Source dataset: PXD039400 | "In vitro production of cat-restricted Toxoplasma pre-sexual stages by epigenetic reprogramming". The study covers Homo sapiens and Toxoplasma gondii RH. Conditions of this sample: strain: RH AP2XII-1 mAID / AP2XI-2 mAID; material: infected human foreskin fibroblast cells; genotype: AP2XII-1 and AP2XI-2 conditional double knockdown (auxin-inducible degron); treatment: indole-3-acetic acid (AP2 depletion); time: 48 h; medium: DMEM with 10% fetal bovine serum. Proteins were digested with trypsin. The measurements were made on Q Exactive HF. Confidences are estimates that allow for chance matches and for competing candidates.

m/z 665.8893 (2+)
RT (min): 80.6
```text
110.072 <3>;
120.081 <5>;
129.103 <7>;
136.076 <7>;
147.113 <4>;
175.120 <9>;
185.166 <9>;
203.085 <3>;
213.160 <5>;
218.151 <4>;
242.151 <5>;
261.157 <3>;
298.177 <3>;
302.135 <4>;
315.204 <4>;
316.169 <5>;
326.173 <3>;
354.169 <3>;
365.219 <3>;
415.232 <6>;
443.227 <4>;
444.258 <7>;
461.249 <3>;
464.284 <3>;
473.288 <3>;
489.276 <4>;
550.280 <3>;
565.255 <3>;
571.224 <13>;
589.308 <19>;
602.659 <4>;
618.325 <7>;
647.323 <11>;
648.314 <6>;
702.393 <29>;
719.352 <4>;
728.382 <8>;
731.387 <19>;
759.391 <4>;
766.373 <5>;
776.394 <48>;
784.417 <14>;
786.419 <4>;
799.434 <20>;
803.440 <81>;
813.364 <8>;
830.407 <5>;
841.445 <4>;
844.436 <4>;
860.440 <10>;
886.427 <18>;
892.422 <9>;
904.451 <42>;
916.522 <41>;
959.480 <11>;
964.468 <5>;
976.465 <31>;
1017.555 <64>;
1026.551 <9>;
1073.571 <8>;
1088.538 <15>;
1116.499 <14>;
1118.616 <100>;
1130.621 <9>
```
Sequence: VLTTLTLQQASR, high, 99%
Modified residues: none
Elemental formula: C57H103N17O19
Error: +1.8 ppm
Bond coverage: 7 of 11
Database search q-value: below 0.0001
Source protein: Uncharacterized protein (BN1205_083920, V5BEZ4)
Location: 79-90
Precursor neutral mass: 1329.764 Da
Order not fixed by the main ion series: V1-L2, Q9-S11
Ions assigned:
1118.616	y10
803.440	y7
916.522	y8
702.393	y6
589.308	y5
175.120	y1
185.166	a2
242.151	internal LQ
213.160	b2
786.419	y7-NH3
461.249	y4